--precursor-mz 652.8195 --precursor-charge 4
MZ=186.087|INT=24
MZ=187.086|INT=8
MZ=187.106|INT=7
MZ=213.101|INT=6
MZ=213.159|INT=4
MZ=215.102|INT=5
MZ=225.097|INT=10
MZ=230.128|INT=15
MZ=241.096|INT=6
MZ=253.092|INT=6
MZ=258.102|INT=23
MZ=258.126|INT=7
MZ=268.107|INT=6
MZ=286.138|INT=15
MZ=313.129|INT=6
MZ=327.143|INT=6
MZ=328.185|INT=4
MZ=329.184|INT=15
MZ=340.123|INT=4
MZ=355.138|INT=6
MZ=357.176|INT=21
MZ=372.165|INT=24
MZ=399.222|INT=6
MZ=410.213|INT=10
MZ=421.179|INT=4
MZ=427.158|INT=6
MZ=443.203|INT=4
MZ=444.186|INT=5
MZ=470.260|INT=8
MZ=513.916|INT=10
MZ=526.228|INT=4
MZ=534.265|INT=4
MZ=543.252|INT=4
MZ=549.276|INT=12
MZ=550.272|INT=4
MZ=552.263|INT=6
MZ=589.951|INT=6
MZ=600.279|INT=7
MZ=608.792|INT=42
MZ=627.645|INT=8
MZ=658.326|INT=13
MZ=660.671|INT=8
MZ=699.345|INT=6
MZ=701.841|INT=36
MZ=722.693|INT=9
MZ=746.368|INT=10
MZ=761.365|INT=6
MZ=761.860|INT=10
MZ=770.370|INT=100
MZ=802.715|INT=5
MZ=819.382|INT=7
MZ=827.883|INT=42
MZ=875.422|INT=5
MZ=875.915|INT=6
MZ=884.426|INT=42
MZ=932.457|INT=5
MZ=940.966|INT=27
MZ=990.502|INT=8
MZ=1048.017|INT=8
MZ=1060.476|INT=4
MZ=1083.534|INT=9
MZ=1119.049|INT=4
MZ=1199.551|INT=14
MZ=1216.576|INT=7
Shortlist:
#1 NAWAADVIIDHSVPGNENRPNYR 99%
Mods: none | Calculated monoisotopic mass: 2607.2578 Da | Share of listed intensity explained: 80% | Cleavages seen: 14 of 22 | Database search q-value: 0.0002 | From protein: Plastocyanin-like domain-containing protein (NITMOv2_3660, A0A0K2GHG0) | Residues: 1400-1422 | Neutral mass: 2607.249 Da
Annotation:
186.087,b(2)
187.106,internal-SV
213.159,internal-VI
215.102,internal-DV
225.097,internal-HS
253.092,internal-DH
286.138,internal-ADV
328.185,internal-DVI
340.123,internal-DHS
355.138,b(3)-NH3
357.176,internal-AADV
372.165,b(3)
399.222,internal-ADVI
410.213,y(6) 2+
443.203,b(4)
444.186,internal-WAAD
513.916,y(13) 3+
549.276,y(4)
552.263,y(14) 3+
589.951,y(15) 3+
600.279,y(10)-NH3 2+
608.792,y(10) 2+
627.645,y(16) 3+
658.326,y(11) 2+
660.671,y(17) 3+
701.841,y(12) 2+
722.693,y(19) 3+
746.368,y(20) 3+
761.365,y(13)-H2O 2+
761.860,y(13)-NH3 2+
770.370,y(13) 2+
827.883,y(14) 2+
875.422,y(15)-H2O 2+
875.915,y(15)-NH3 2+
884.426,y(15) 2+
932.457,y(16)-NH3 2+
940.966,y(16) 2+
990.502,y(17) 2+
1048.017,y(18) 2+
1083.534,y(19) 2+
1119.049,y(20) 2+
1199.551,y(10)-NH3
1216.576,y(10)

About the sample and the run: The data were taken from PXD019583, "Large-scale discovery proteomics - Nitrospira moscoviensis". Species: Nitrospira moscoviensis. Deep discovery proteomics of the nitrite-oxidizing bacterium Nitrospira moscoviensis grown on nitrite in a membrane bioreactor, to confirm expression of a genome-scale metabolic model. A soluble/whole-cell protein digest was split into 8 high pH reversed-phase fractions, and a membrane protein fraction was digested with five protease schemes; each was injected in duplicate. The sample: run type: fraction series; strain: M-1; genome: NZ_CP011801.1; material: cells; medium: NOB mineral salts medium with nitrite; setting: membrane bioreactor, steady state; extract: soluble protein fraction, high pH reversed-phase fractionated; fraction: high pH fraction 5. Digestion was done with trypsin. Instrument | Q Exactive.